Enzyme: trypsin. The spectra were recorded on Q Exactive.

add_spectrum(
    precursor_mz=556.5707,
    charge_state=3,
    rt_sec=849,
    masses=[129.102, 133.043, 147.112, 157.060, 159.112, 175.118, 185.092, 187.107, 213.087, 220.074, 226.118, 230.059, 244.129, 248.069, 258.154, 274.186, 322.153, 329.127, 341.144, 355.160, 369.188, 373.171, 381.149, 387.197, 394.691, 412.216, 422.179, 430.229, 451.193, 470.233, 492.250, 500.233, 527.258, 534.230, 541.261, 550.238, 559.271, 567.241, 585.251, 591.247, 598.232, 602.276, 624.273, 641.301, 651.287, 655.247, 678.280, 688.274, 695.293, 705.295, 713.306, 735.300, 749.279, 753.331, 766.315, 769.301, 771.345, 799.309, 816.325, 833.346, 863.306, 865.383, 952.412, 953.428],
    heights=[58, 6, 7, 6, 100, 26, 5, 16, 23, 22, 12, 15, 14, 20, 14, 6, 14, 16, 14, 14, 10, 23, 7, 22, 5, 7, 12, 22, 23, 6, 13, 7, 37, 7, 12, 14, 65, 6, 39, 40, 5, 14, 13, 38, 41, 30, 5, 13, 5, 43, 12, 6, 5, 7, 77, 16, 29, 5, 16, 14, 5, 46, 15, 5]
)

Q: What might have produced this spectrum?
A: SVKDEPDQNGM(ox)EM(ox)R
Probability correct: 99%

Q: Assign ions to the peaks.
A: 159.112 a2, 175.118 y1, 187.107 b2, 258.154 y2-CH4SO, 322.153 y2, 341.144 internal-PDQ, 355.160 internal-KDE-H2O, 373.171 internal-KDE, 387.197 y3-CH4SO, 412.216 b4-H2O, 430.229 b4, 451.193 y3, 534.230 y4-CH4SO, 541.261 b5-H2O, 559.271 b5, 598.232 y4, 655.247 y5, 705.295 y6-CH4SO, 753.331 b7-H2O, 769.301 y6, 771.345 b7

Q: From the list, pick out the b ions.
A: b2, b4, b5 and b7.